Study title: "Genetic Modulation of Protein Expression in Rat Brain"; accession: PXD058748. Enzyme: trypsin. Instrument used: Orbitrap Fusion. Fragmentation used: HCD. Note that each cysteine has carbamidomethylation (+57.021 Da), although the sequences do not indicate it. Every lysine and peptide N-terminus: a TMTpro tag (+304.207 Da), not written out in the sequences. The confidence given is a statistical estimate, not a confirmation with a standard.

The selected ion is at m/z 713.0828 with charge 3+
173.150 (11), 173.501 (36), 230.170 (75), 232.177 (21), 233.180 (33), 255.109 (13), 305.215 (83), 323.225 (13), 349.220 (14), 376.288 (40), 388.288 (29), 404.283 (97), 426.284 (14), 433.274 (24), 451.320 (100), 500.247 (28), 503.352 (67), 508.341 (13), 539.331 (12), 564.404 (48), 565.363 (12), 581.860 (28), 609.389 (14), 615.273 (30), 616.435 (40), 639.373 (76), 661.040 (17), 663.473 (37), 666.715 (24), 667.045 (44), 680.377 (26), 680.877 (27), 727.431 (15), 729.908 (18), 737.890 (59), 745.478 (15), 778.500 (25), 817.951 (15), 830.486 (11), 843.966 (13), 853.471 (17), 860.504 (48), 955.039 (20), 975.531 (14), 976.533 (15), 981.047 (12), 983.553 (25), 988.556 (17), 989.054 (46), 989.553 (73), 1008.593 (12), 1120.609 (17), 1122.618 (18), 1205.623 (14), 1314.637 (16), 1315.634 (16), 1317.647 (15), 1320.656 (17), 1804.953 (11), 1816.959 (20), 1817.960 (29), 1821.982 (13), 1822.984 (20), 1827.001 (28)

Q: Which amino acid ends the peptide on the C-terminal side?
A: The residue is lysine (K).

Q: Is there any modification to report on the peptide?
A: No modification to report.

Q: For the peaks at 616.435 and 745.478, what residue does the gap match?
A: Between the peaks lies a gap of 129.043, matching glutamate (E), for which the residue mass is 129.043.

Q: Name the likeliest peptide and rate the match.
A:
1. VVIEDDRIDDVLK: 99%

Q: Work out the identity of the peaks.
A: 451.320 (y1); 564.404 (y2); 663.473 (y3); 778.500 (y4); 581.860 (y7(2+)); 639.373 (y8(2+)); 817.951 (y11(2+)); 404.283 (b1); 503.352 (b2); 616.435 (b3); 745.478 (b4); 860.504 (b5); 975.531 (b6); 680.377 (b9(2+)); 737.890 (b10(2+)); 843.966 (b12(2+)); 376.288 (a1); 500.247 (int(DDRI)); 305.215 (intact tag); 680.877 (b9(2+) iso1); 976.533 (b6 iso1)

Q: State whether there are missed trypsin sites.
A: After R7; 1 in total.

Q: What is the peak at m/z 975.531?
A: Identity of m/z 975.531: b6 - the first 6 residues (VVIEDD), charge 1+.

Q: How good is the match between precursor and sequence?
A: theoretical_mz=713.0835; error=-1.0 ppm.